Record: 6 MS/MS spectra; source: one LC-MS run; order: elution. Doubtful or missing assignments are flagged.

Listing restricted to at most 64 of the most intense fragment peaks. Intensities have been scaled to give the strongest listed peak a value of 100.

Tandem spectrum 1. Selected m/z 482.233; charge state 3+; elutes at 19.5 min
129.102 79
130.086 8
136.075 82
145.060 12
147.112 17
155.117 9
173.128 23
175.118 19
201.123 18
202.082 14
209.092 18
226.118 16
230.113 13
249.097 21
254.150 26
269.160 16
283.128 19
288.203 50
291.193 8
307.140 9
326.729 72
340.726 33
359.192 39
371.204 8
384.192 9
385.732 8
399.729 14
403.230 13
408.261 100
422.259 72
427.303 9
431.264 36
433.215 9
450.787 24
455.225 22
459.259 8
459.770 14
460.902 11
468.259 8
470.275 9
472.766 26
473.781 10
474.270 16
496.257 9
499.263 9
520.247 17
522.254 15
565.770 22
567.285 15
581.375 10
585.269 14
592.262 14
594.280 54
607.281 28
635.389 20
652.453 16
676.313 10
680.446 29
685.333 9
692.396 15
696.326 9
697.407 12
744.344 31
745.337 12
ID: NKQDFNEAHPDK at M+2
Confidence in the match: 80%
Alternatives: other, probability 20%
Peak labels: 147.112 y1 | 359.192 y3 | 496.257 y4 | 567.285 y5 | 696.326 y6 | 371.204 b3 | 129.102 y1-H2O | 130.086 y1-NH3 | 592.262 y10-NH3^2+ | 226.118 b2-NH3

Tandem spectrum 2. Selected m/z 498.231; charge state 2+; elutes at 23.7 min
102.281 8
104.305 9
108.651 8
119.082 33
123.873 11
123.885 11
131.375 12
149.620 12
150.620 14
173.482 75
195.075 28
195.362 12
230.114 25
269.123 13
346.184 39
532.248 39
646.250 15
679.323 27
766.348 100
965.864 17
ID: TQSFAN(+0.98)GNR
Confidence in the match: 98%
Elemental formula: C40H62N14O16
Peak labels: 346.184 y3 | 532.248 y5 | 679.323 y6 | 766.348 y7 | 230.114 b2

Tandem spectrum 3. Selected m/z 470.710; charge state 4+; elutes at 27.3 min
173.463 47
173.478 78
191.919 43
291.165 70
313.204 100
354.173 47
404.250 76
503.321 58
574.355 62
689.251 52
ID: DGEHN(+0.98)AHYDHEAVLGSK
Confidence in the match: 90%
Elemental formula: C79H114N24O30
Peak labels: 291.165 y3 | 404.250 y4 | 503.321 y5 | 574.355 y6 | 689.251 b12^2+

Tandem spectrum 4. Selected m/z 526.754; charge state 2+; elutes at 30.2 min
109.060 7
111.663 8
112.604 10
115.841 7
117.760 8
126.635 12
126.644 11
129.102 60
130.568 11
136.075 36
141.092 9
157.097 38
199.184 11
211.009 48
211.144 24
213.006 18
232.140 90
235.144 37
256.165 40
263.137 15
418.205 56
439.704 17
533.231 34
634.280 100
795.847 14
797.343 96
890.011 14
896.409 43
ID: GVVYTDAN(+0.98)GR
Confidence in the match: 99%
Elemental formula: C44H69N13O17
Peak labels: 232.140 y2 | 418.205 y4 | 533.231 y5 | 634.280 y6 | 797.343 y7 | 896.409 y8 | 157.097 b2 | 256.165 b3 | 439.704 y8-H2O^2+ | 129.102 a2 | 235.144 VY-CO internal | 263.137 VY internal | 136.075 immonium Y

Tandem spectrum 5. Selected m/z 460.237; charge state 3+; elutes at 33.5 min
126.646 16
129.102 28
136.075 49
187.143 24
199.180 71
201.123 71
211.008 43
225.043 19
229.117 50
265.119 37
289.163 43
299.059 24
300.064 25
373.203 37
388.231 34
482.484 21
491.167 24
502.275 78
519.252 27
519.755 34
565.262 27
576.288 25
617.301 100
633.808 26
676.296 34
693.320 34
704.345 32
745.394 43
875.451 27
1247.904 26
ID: IDIYEKN(+0.98)NVGGR
Confidence in the match: 98%
Elemental formula: C59H95N17O21
Peak labels: 289.163 y3 | 388.231 y4 | 502.275 y5 | 617.301 y6 | 745.394 y7 | 373.203 y7^2+ | 519.252 y9^2+ | 229.117 b2 | 201.123 a2 | 136.075 immonium Y | 519.755 y9^2+ M+1

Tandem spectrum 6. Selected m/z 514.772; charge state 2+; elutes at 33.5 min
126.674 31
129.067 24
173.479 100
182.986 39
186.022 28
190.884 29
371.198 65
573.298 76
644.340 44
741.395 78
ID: unassigned

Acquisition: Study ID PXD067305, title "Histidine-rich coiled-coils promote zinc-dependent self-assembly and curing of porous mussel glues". The sample was obtained from Mytilus edulis. Digestion enzyme: trypsin. The mass spectrometer used for acquisition was Orbitrap Fusion.